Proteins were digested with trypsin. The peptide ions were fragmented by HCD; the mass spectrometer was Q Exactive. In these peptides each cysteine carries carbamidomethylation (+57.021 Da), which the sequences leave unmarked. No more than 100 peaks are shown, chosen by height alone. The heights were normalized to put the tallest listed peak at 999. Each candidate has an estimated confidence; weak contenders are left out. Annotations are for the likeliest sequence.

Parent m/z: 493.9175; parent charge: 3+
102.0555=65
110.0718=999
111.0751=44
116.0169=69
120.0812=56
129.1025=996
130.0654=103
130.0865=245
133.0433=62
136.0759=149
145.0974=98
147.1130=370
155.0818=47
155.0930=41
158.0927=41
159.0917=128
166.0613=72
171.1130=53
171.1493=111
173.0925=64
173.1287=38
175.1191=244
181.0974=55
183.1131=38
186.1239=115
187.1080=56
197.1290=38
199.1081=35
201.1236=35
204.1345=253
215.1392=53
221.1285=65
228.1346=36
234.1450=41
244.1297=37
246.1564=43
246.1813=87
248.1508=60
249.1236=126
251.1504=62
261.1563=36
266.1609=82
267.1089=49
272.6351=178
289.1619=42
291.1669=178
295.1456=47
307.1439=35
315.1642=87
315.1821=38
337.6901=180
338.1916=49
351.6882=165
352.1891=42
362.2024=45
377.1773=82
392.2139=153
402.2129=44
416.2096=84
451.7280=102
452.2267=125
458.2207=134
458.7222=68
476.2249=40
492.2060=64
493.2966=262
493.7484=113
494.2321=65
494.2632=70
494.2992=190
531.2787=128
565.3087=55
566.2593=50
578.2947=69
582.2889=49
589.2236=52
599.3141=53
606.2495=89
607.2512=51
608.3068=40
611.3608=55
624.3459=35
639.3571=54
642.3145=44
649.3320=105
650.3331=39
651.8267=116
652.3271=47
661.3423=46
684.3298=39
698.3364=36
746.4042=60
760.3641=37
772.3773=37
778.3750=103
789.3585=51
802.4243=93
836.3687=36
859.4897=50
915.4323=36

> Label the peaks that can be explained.
147.1130 = y1 +K, 204.1345 = y2 +G, 291.1669 = y3 +S, 392.2139 = y4 +T, 578.2947 = y5 +W, 649.3320 = y6 +A, 778.3750 = y7 +E, 915.4323 = y8 +H, 458.2207 = y8²⁺, 266.1609 = b2 +HK, 452.2267 = b4 +AD, 565.3087 = b5 +I, 351.6882 = b6²⁺ +H, 416.2096 = b7²⁺ +E, 451.7280 = b8²⁺ +A, 129.1025 = y1-H2O, 130.0865 = y1-NH3, 186.1239 = y2-H2O, 187.1080 = y2-NH3, 760.3641 = y7-H2O, 248.1508 = b2-H2O, 315.1642 = internal KAD, 102.0555 = imm E, 110.0718 = imm H, 159.0917 = imm W, 111.0751 = imm H 13C, 352.1891 = b6²⁺ 13C, 458.7222 = y8²⁺ 13C, 650.3331 = y6 13C

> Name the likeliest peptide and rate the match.
HKADIHEAWTSGK (confident, 99%)

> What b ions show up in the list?
b2, b4, b5, b6, b7 and b8.

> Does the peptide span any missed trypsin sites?
1, namely after K2.